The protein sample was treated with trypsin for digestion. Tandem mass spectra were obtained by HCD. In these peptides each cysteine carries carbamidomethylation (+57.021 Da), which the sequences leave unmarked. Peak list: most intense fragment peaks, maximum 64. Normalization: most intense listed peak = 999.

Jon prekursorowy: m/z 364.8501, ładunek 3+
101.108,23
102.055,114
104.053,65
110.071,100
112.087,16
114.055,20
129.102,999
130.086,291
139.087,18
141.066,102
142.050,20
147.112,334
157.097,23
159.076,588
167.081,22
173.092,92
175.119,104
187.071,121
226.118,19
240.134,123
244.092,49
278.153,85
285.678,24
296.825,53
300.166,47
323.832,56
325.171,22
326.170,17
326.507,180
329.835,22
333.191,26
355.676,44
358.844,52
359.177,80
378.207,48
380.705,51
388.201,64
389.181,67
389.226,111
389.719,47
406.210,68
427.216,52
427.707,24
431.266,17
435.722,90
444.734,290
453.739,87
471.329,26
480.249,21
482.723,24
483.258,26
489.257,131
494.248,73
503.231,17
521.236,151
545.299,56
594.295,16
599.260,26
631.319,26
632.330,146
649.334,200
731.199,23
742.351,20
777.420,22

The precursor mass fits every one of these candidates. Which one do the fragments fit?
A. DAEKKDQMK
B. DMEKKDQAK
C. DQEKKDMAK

Best fit: A
Compare the matched b and y ions: 10 for A, 2 for B and 3 for C.

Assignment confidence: 99%
Interpreted peaks:
129.102 y1-H2O
159.076 a2
147.112 y1
130.086 y1-NH3
444.734 y7-H2O++
649.334 y5
326.507 y8+++
521.236 y4
489.257 y8++
187.071 b2
102.055 imm E
453.739 y7++
278.153 y2
359.177 p-NH3+++
406.210 y3
389.181 y3-NH3
104.053 imm M
388.201 y3-H2O
358.844 p-H2O+++
380.705 y6-NH3++
244.092 int. DQ
631.319 y5-H2O
101.108 imm K
777.420 y6
325.171 y5++
480.249 y8-H2O++
503.231 y4-H2O